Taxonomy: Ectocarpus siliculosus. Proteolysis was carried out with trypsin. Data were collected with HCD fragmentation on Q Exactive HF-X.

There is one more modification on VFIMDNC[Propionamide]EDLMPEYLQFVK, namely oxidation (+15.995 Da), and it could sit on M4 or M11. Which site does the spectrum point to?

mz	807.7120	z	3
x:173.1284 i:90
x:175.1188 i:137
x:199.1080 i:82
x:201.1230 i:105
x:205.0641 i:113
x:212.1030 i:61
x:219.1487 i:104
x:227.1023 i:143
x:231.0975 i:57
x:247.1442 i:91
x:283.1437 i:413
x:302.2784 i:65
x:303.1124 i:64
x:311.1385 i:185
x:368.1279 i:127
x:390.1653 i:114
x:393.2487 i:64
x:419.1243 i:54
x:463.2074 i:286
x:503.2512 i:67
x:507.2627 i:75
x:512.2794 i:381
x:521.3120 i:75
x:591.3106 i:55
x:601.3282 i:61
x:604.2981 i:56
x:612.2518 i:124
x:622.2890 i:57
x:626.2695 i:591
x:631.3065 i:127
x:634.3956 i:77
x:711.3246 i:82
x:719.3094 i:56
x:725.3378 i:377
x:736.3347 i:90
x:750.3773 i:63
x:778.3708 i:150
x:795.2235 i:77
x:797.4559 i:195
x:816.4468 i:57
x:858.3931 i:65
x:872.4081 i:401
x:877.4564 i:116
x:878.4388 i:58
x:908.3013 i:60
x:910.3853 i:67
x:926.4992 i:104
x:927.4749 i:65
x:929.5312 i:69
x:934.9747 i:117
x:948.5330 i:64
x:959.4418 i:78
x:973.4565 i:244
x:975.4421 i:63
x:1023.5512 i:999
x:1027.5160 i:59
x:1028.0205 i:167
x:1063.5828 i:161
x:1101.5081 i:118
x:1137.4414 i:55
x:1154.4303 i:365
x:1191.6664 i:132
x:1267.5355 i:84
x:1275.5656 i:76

The answer is M4, corresponding to VFIM[Oxidation]DNC[Propionamide]EDLMPEYLQFVK. The fragment evidence, b4 at 507.2627, b6 at 736.3347 and b10 at 1267.5355, agrees with M4 but not with M11.

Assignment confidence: 90%
Matched peaks:
219.1487,a2
247.1442,b2
390.1653,PEY internal
393.2487,y3
419.1243,C[Propionamide]ED internal
503.2512,PEYL internal
507.2627,b4
512.2794,y8++
521.3120,y4
622.2890,b5
631.3065,PEYLQ internal
634.3956,y5
719.3094,b6-NH3
736.3347,b6
797.4559,y6
910.3853,b7
926.4992,y7
1023.5512,y8
1267.5355,b10